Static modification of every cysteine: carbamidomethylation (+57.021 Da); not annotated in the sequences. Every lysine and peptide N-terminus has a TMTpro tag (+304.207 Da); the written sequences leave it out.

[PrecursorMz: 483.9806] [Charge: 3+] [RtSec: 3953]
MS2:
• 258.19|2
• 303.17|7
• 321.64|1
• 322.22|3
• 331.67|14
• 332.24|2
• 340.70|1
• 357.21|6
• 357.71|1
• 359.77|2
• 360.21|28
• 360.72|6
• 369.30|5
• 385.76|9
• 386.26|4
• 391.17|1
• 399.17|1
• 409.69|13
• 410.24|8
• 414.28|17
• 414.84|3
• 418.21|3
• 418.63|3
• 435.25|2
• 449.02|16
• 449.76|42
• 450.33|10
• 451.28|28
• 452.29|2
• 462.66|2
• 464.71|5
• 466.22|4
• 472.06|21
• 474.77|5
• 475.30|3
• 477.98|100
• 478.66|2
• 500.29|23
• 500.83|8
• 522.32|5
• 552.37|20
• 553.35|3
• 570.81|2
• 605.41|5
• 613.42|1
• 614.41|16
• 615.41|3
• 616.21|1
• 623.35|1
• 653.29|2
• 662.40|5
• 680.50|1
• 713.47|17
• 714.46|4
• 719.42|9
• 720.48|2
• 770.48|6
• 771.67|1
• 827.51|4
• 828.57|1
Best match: IPVVGGATK (99%)
Mods: only the fixed ones | Elemental formula: C54[13C]14H118N12[15N]4O17 | Bond coverage: 7 of 8 | From protein: Putative integral membrane protein (KY5_3728c, A0A291QB64)
Ions assigned: y4-H2O^2 at 331.67; b4^2 at 357.21; y5-H2O^2 at 360.21; y5^2 at 369.30; b5^2 at 385.76; y6-NH3^2 or y6-H2O^2 at 410.24; b6^2 at 414.28; b1 at 418.21; b7^2 at 449.76; y1 at 451.28; y1 13C at 452.29; prec-H2O^3 at 477.98; b8^2 at 500.29; y2 at 552.37; y2 13C at 553.35; y3-H2O at 605.41; b3 at 614.41; b3 13C at 615.41; y4-H2O at 662.40; b4 at 713.47; b4 13C at 714.46; y5-H2O at 719.42; y5-H2O 13C at 720.48; b5 at 770.48; b5 13C at 771.67; b6 at 827.51; b6 13C at 828.57

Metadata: Source organism: Streptomyces formicae. Proteolysis: trypsin. Fragmentation by CID; spectra measured on Orbitrap Eclipse. The fragment scans are low resolution (about ±0.5 m/z).